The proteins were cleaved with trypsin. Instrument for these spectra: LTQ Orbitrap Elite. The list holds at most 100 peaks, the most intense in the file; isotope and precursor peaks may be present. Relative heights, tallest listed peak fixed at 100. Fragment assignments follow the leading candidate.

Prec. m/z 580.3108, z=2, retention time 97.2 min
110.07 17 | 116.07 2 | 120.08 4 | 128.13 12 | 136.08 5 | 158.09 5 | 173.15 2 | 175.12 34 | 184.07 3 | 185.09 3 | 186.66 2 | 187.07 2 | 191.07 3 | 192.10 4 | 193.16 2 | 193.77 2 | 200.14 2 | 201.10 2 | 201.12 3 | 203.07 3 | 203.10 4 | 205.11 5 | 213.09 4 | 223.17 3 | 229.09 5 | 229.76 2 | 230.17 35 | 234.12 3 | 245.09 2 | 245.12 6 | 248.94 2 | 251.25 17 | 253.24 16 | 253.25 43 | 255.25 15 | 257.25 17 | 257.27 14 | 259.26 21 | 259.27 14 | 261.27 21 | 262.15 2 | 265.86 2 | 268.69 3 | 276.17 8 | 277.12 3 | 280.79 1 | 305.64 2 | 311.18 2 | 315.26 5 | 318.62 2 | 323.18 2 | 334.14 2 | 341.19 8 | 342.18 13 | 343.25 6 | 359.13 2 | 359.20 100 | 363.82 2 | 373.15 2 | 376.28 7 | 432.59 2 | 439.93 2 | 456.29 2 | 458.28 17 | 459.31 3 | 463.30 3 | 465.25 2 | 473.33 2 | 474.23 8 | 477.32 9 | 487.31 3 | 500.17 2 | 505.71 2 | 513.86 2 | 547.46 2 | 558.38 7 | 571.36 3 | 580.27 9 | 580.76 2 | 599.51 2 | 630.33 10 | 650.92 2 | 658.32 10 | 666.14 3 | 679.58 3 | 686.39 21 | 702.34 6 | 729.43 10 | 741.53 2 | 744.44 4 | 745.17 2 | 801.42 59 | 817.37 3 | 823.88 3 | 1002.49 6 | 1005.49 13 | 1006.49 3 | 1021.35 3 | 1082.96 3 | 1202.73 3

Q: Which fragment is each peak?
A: y1 +R 175.12, y2 +S 262.15, y3 +P 359.20, y4 +D 474.23, y6 +LD 702.34, y7 +D 817.37, b1 +(tmt)-L 343.25, b2 +D 458.28, b3 +L 571.36, b4 +D 686.39, b5 +D 801.42, y1-NH3 158.09, y2-NH3 245.12, y3-H2O 341.19, y3-NH3 342.18, a1 315.26, whole tag 230.17, reporter ion 128.13

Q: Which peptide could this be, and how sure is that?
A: (tmt)-LDLDDPSR 0.99